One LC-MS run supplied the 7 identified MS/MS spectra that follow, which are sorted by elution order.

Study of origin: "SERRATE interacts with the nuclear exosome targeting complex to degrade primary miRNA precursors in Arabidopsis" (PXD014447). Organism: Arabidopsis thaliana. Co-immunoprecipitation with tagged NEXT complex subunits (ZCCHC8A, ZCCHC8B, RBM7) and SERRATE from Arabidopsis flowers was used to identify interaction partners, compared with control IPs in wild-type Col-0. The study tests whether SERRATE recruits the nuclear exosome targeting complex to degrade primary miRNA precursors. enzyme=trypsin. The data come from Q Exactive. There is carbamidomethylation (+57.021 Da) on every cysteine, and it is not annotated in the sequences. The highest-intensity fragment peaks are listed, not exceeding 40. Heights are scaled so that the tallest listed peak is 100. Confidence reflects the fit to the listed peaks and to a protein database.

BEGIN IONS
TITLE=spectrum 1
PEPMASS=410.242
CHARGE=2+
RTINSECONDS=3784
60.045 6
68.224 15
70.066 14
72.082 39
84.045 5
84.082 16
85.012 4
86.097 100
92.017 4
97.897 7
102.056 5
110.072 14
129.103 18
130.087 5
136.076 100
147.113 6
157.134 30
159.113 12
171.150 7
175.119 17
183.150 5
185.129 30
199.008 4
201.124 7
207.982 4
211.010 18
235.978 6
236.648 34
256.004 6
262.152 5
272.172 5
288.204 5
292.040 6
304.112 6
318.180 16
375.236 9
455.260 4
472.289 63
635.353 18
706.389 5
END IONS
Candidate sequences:
- LAYPISR | high
Fragment matches: [(175.12, "y1"), (262.15, "y2"), (375.24, "y3"), (472.29, "y4"), (236.65, "y4²⁺"), (635.35, "y5"), (318.18, "y5²⁺"), (706.39, "y6"), (185.13, "b2"), (455.26, "y4-NH3"), (157.13, "a2"), (201.12, "IS internal"), (60.05, "imm. S"), (70.07, "imm. P"), (86.10, "imm. L/I"), (136.08, "imm. Y")]

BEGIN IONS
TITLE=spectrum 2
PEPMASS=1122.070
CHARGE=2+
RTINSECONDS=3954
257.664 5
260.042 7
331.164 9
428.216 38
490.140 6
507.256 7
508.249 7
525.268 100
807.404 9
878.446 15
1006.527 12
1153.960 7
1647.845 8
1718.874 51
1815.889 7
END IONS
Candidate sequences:
- LIHDAEQAKPSTAAVDAPPPTN | fairly high
Fragment matches: [(331.16, "y3"), (428.22, "y4"), (525.27, "y5"), (807.40, "b7"), (878.45, "b8"), (1006.53, "b9"), (1647.85, "b16"), (1718.87, "b17"), (507.26, "y5-H2O"), (508.25, "y5-NH3")]

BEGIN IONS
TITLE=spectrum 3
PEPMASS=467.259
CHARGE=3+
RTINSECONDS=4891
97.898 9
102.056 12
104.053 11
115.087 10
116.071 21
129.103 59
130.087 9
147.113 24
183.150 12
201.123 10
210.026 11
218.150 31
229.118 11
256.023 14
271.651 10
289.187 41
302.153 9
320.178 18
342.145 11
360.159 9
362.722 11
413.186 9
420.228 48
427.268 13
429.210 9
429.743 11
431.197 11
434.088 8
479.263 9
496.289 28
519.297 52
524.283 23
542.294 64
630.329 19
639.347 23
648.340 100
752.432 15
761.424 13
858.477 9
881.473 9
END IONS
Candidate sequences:
- LKGQDPLEVMAAK | high
Fragment matches: [(147.11, "y1"), (218.15, "y2"), (289.19, "y3"), (420.23, "y4"), (519.30, "y5"), (648.34, "y6"), (761.42, "y7"), (858.48, "y8"), (429.74, "y8²⁺"), (427.27, "b4"), (542.29, "b5"), (271.65, "b5²⁺"), (639.35, "b6"), (320.18, "b6²⁺"), (752.43, "b7"), (881.47, "b8"), (129.10, "y1-H2O"), (130.09, "y1-NH3"), (201.12, "y2-NH3"), (630.33, "y6-H2O"), (524.28, "b5-H2O"), (229.12, "EV internal"), (302.15, "VMA internal"), (360.16, "EVM internal"), (429.21, "KGQD internal"), (431.20, "EVMA internal"), (102.06, "imm. E"), (104.05, "imm. M")]

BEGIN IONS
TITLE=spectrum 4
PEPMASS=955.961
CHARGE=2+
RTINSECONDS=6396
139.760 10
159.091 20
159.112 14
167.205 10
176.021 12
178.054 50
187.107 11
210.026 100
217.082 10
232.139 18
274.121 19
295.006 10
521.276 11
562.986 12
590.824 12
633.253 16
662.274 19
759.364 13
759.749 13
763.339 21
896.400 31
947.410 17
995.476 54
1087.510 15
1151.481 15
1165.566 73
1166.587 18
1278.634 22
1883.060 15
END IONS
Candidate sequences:
- ICETELGIVSQCCLTK | fairly high
Fragment matches: [(521.28, "y4"), (896.40, "y7"), (995.48, "y8"), (1165.57, "y10"), (1278.63, "y11"), (274.12, "b2"), (633.25, "b5")]

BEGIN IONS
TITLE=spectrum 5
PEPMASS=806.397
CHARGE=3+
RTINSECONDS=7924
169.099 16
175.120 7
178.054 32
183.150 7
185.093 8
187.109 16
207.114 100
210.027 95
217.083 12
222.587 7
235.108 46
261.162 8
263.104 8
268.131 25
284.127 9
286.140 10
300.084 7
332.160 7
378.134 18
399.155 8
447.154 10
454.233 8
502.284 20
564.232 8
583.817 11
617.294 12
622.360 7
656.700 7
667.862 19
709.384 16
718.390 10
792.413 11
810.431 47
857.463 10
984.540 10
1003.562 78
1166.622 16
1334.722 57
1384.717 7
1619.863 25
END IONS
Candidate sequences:
- SFFDDSVPSTPAYPGNLFAEKK | fairly high
Fragment matches: [(622.36, "y5"), (1003.56, "y9"), (502.28, "y9²⁺"), (1166.62, "y10"), (583.82, "y10²⁺"), (1334.72, "y12"), (667.86, "y12²⁺"), (718.39, "y13²⁺"), (1619.86, "y15"), (810.43, "y15²⁺"), (235.11, "b2"), (709.38, "y13-H2O²⁺"), (207.11, "a2"), (169.10, "PA internal"), (185.09, "PS internal"), (187.11, "SV internal"), (261.16, "LF internal"), (263.10, "FD internal"), (268.13, "PST-H2O internal"), (286.14, "PST internal"), (332.16, "PAY internal"), (378.13, "FDD internal"), (454.23, "PSTPA internal"), (617.29, "PSTPAY internal")]

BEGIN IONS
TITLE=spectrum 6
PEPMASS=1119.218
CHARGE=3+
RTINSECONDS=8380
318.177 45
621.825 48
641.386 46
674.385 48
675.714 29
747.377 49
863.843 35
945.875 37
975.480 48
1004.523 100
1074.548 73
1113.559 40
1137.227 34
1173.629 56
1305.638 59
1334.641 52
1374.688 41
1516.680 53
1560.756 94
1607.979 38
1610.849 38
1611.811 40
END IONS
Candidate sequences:
- LGFDEGKDIVVSVMSSMGEEQICAVKEVGGGK | fairly high
Fragment matches: [(674.39, "y7"), (1004.52, "y10"), (1374.69, "y13"), (1560.76, "y15"), (318.18, "b3"), (747.38, "b7"), (975.48, "b9"), (1074.55, "b10"), (1173.63, "b11"), (621.83, "b12-H2O²⁺"), (1113.56, "precursor-NH3³⁺")]

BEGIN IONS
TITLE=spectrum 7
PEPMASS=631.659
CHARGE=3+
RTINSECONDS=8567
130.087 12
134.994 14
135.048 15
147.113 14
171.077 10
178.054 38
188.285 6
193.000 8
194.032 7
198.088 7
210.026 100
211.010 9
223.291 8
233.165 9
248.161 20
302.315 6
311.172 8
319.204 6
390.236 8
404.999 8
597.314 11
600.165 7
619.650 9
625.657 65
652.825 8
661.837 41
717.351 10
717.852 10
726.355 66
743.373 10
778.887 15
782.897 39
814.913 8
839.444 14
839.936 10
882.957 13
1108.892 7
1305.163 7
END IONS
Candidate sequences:
- QSLLEEIEREFEAATK | high
Fragment matches: [(147.11, "y1"), (248.16, "y2"), (390.24, "y4"), (597.31, "y10²⁺"), (661.84, "y11²⁺"), (726.36, "y12²⁺"), (782.90, "y13²⁺"), (839.44, "y14²⁺"), (882.96, "y15²⁺"), (130.09, "y1-NH3"), (652.83, "y11-H2O²⁺"), (717.35, "y12-H2O²⁺"), (717.85, "y12-NH3²⁺"), (198.09, "b2-H2O"), (311.17, "b3-H2O"), (743.37, "b12-H2O²⁺"), (778.89, "b13-H2O²⁺"), (625.66, "precursor-H2O³⁺")]